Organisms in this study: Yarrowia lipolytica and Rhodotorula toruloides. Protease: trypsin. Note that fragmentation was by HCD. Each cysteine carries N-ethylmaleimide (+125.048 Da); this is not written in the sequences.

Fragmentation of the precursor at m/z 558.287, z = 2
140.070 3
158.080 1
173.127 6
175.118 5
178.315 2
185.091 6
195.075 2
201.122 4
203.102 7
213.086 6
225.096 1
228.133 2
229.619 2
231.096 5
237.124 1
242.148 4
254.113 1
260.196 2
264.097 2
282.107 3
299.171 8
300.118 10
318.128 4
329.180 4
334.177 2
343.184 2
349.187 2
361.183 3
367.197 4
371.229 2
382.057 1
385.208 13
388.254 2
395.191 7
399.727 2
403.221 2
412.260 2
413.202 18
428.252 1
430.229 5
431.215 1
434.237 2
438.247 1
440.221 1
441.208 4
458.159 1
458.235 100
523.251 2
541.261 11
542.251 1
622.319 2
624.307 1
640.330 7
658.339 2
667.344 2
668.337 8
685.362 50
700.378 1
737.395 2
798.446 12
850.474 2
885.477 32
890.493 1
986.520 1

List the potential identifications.
ETSLQVPGER [firm, 99%]

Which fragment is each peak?
175.118 y1
361.183 y3
458.235 y4
685.362 y6
343.184 y6++
798.446 y7
399.727 y7++
885.477 y8
986.520 y9
231.096 b2
318.128 b3
431.215 b4
658.339 b6
440.221 y4-H2O
441.208 y4-NH3
667.344 y6-H2O
668.337 y6-NH3
334.177 y6-H2O++
434.237 y8-H2O++
213.086 b2-H2O
300.118 b3-H2O
413.202 b4-H2O
541.261 b5-H2O
640.330 b6-H2O
203.102 a2
403.221 a4
173.127 internal SL-CO
201.122 internal SL
228.133 internal QV
242.148 internal LQ
329.180 internal SLQ
428.252 internal SLQV
430.229 internal TSLQ

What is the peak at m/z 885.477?
It is y8 at m/z 885.477: the last 8 residues (SLQVPGER), charge 1+.

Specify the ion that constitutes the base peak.
The ion y4 gives the peak at m/z 458.235; it corresponds to the last 4 residues (PGER), charge 1+.

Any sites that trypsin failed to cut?
None.

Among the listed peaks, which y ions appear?
y1, y3, y4, y6, y7, y8 and y9.